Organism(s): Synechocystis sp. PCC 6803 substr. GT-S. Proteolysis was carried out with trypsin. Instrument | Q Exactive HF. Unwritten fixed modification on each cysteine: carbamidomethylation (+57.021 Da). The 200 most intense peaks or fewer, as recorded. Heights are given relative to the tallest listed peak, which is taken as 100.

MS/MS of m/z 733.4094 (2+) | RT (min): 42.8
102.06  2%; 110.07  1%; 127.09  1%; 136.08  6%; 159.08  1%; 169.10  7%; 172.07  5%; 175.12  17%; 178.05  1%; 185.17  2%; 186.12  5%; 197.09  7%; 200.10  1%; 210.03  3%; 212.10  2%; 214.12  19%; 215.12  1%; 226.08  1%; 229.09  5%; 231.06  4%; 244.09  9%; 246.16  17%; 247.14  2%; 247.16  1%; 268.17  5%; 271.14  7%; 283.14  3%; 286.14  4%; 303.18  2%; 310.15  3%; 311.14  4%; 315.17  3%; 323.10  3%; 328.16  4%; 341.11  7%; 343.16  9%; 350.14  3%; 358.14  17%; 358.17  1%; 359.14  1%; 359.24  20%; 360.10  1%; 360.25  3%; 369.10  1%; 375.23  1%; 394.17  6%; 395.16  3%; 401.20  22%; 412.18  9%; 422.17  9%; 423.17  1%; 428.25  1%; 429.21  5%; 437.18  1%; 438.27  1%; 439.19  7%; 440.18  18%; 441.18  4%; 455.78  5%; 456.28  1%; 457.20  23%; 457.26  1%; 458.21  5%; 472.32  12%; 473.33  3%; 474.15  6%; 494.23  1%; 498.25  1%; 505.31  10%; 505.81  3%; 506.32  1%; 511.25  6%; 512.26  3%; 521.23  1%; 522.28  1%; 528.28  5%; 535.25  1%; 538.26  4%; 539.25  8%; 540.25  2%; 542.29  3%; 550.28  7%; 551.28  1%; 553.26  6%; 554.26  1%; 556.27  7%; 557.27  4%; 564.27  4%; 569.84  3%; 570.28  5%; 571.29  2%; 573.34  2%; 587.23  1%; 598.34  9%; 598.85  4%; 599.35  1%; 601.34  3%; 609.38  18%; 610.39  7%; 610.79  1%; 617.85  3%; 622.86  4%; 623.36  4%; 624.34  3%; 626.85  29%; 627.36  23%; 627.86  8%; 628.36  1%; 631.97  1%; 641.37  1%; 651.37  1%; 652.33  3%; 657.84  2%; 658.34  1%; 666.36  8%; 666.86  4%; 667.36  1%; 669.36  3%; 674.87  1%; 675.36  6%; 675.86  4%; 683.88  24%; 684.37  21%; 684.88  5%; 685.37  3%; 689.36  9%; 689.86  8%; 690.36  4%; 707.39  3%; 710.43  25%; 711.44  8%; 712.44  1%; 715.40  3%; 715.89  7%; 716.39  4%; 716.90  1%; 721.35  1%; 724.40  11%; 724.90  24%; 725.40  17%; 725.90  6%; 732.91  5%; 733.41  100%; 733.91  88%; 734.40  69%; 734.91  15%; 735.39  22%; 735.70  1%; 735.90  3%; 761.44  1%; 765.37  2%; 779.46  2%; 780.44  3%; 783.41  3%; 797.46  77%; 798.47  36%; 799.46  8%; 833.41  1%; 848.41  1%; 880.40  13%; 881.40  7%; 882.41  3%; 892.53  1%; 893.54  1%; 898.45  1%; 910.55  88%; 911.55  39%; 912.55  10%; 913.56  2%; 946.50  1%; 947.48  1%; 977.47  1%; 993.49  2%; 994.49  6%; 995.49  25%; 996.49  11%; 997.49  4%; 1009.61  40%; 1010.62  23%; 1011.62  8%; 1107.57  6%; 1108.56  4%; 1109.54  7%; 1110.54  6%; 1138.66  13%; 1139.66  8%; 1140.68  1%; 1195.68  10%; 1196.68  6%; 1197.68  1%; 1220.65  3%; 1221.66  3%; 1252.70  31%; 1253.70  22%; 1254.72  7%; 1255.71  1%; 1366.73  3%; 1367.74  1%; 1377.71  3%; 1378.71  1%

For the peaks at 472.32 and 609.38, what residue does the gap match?
Between the peaks lies a gap of 137.06, matching histidine (H), for which the residue mass is 137.06.

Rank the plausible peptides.
VNGGEVLSTHIIAR [0.99]

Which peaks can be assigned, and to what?
733.41 -> prec^2; 910.55 -> y8; 733.91 -> prec^2 13C; 797.46 -> y7; 1009.61 -> y9; 911.55 -> y8 13C; 798.47 -> y7 13C; 1252.70 -> y12; 626.85 -> y12^2; 710.43 -> y6; 724.90 -> prec-NH3^2; 683.88 -> y13^2; 1010.62 -> y9 13C; 627.36 -> y12^2 13C; 457.20 -> b5; 1253.70 -> y12 13C; 684.37 -> y13^2 13C; 359.24 -> y3; 214.12 -> b2; 440.18 -> b5-NH3; 609.38 -> y5; 358.14 -> internal NGGE; 725.40 -> prec-NH3^2 13C; 246.16 -> y2; 175.12 -> y1; 1138.66 -> y10; 472.32 -> y4; 724.40 -> prec-H2O^2; 912.55 -> y8 13C2; 505.31 -> y9^2; 1195.68 -> y11; 598.34 -> y11^2; 244.09 -> internal GGE; 343.16 -> internal GGEV; 799.46 -> y7 13C2; 539.25 -> b6-NH3; 1011.62 -> y9 13C2; 627.86 -> y12^2 13C2; 711.44 -> y6 13C; 1139.66 -> y10 13C; 197.09 -> b2-NH3; 556.27 -> b6; 271.14 -> b3; 610.39 -> y5 13C; 439.19 -> b5-H2O; 1107.57 -> b11; 675.36 -> y13-NH3^2; 1196.68 -> y11 13C; 994.49 -> b10; 725.90 -> prec-NH3^2 13C2; 458.21 -> b5 13C; 528.28 -> a6; 172.07 -> internal NG; 684.88 -> y13^2 13C2; 229.09 -> internal NGG; 455.78 -> y8^2; 429.21 -> a5; 186.12 -> a2; 675.86 -> y13-NH3^2 13C; 311.14 -> b4-NH3; 1108.56 -> b11 13C; 441.18 -> b5-NH3 13C; 538.26 -> b6-H2O; 328.16 -> b4; 598.85 -> y11^2 13C; 286.14 -> internal GEV; 1220.65 -> b12; 1366.73 -> y13; 1221.66 -> b12 13C; 569.84 -> y10^2; 652.33 -> b7-NH3; 360.25 -> y3 13C; 505.81 -> y9^2 13C; 310.15 -> b4-H2O; 473.33 -> y4 13C; 669.36 -> b7; 617.85 -> y12-H2O^2; 540.25 -> b6-NH3 13C; 913.56 -> y8 13C3; 779.46 -> y7-H2O; 102.06 -> Imm-E; 359.14 -> internal NGGE 13C; 712.44 -> y6 13C2; 977.47 -> b10-NH3; 226.08 -> internal GGE-H2O; 1367.74 -> y13 13C; 110.07 -> Imm-H; 215.12 -> b2 13C; 674.87 -> y13-H2O^2; 506.32 -> y9^2 13C2; 628.36 -> y12^2 13C3; 1197.68 -> y11 13C2; 599.35 -> y11^2 13C2; 247.16 -> y2 13C; 892.53 -> y8-H2O

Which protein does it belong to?
Carboxysome shell protein CcmK2 (ccmK2, P72761), residues 67 to 80.

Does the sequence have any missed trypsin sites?
No missed cleavages.

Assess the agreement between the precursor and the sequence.
Calc. m/z 733.4097, error -0.4 ppm.

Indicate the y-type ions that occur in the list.
y1, y2, y3, y4, y5, y6, y7, y8, y9, y10, y11, y12 and y13.